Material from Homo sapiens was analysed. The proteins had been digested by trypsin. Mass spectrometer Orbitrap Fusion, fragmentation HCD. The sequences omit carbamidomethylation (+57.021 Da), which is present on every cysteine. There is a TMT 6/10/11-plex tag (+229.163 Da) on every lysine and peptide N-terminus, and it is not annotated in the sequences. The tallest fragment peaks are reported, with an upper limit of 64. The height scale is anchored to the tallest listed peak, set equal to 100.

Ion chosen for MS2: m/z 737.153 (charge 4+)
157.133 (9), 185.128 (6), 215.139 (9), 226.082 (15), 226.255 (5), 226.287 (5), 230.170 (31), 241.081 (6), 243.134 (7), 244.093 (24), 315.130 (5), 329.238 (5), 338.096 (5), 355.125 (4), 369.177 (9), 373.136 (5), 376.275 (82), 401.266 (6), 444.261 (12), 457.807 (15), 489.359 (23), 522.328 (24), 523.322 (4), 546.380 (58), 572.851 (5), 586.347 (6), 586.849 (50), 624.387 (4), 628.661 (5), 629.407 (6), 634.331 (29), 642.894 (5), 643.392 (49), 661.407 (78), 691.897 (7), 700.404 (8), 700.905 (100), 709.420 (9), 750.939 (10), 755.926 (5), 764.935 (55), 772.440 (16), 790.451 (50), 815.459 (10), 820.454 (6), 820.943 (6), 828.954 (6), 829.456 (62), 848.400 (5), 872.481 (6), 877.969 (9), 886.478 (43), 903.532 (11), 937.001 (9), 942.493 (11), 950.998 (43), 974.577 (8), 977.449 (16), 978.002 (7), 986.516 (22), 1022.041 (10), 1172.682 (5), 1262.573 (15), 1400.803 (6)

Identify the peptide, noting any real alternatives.
1. VDKIEELDQENEAALEN(+0.98)GIK | 0.99

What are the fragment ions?
int(AL-CO) at 157.133 | int(AL) at 185.128 | int(IE-CO) at 215.139 | intact tag at 230.170 | int(IE) at 243.134 | int(DQ) at 244.093 | int(NEA) at 315.130 | b1 at 329.238 | int(DQE-H2O) at 355.125 | int(DQE) at 373.136 | y1 at 376.275 | b3++ at 401.266 | b2 at 444.261 | b4++ at 457.807 | y2 at 489.359 | b5++ at 522.328 | y3 at 546.380 | b6++ at 586.849 | b7++ at 643.392 | y4 at 661.407 | b8-H2O++ at 691.897 | b8++ at 700.905 | b9-H2O++ at 755.926 | b9++ at 764.935 | y5-H2O at 772.440 | y5 at 790.451 | b10-H2O++ at 820.454 | b10-NH3++ at 820.943 | b10++ at 829.456 | b11-NH3++ at 877.969 | b11++ at 886.478 | y6 at 903.532 | b12-NH3++ at 942.493 | b12++ at 950.998 | y7 at 974.577 | b13-NH3++ at 978.002 | b13++ at 986.516 | b14++ at 1022.041 | b6 at 1172.682 | b8 at 1400.803

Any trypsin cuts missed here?
Yes, 1: after K3.